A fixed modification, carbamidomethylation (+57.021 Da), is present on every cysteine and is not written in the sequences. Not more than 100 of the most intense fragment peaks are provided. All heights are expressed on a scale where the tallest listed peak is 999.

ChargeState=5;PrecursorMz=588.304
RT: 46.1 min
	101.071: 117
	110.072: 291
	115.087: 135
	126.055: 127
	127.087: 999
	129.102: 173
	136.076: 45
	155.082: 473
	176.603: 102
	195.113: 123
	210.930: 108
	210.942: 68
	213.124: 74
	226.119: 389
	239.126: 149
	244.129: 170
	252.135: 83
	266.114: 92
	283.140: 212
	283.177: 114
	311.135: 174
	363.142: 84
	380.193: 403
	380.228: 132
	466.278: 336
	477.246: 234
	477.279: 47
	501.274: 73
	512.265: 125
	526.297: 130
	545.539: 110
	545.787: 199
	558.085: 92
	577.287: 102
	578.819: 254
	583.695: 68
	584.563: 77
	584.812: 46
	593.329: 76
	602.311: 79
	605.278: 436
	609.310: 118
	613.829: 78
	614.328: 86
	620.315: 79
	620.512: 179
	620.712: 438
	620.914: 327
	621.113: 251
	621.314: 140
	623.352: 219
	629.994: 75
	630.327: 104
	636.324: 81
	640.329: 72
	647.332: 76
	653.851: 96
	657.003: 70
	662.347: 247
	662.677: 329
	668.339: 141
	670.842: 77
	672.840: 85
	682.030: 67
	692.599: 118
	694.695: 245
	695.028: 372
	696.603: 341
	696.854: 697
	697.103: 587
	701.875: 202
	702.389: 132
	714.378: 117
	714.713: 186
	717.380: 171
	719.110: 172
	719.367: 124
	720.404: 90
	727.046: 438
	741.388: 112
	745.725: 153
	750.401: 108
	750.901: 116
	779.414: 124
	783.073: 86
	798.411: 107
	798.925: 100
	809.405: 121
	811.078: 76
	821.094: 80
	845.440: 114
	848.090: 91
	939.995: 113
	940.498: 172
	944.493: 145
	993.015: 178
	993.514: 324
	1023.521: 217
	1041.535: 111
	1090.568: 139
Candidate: PQGPPPQGGNKPQGPPPPGKPQGPPAQGGSK with an M+1 precursor
Certainty: 0.65
Lower-ranked matches: PQGPPPQGGN[Deamidated]KPQGPPPPGKPQGPPAQGGSK (0.10); PQGPPPQ[Deamidated]GGNKPQGPPPPGKPQGPPAQGGSK (0.05)
Protein match: Basic salivary proline-rich protein 1 (PRB1, P04280); Position in protein: 301-331
Fragment annotation under the best match: 101.071 -> imm(Q) | 129.102 -> y1-H2O | 226.119 -> b2 | 266.114 -> b3-NH3 | 283.140 -> b3 | 380.193 -> b4 | 477.246 -> b5 | 512.265 -> y11²⁺ | 670.842 -> b14²⁺ | 701.875 -> y15²⁺ | 719.367 -> b15²⁺ | 741.388 -> y8 | 745.725 -> y24³⁺ | 750.401 -> y16²⁺ | 750.901 -> y16²⁺ M+1 | 798.411 -> y9 | 798.925 -> y17²⁺ | 821.094 -> b26³⁺ | 939.995 -> y20²⁺ | 940.498 -> y20²⁺ M+1 | 1023.521 -> y11

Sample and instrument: The biological material was derived from Homo sapiens. The sample: material: stimulated saliva; extract: LysC and trypsin digest; method: nano-LC C18 reversed phase, Q Exactive HF, top12 DDA HCD. Protease: trypsin. Fragmentation method: HCD.